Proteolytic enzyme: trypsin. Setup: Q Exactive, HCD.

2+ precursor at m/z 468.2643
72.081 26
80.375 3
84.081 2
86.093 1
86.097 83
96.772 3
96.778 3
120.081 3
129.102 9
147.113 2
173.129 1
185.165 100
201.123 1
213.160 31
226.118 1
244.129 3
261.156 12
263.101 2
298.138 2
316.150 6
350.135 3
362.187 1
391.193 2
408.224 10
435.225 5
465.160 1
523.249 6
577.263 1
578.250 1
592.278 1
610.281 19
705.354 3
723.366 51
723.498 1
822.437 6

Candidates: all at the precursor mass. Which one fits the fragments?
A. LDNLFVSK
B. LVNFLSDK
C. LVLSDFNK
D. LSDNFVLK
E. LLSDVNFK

LVLSDFNK, listed as C. Matching the b and y ions to the spectrum gives 2 for A, 5 for B, 9 for C, 5 for D and 3 for E.

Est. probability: 99%
Identified fragments: imm(V) (72.081), imm(K-NH3) (84.081), imm(L/I) (86.097), imm(F) (120.081), y1-H2O (129.102), y1 (147.113), internal LS-CO (173.129), a2 (185.165), internal LS (201.123), b2 (213.160), y2-NH3 (244.129), y2 (261.156), internal DF (263.101), internal LSD-H2O (298.138), internal LSD (316.150), internal SDF (350.135), y6 2+ (362.187), y3-NH3 (391.193), y3 (408.224), y4 (523.249), y5-H2O (592.278), y5 (610.281), y6-H2O (705.354), y6 (723.366), y7 (822.437)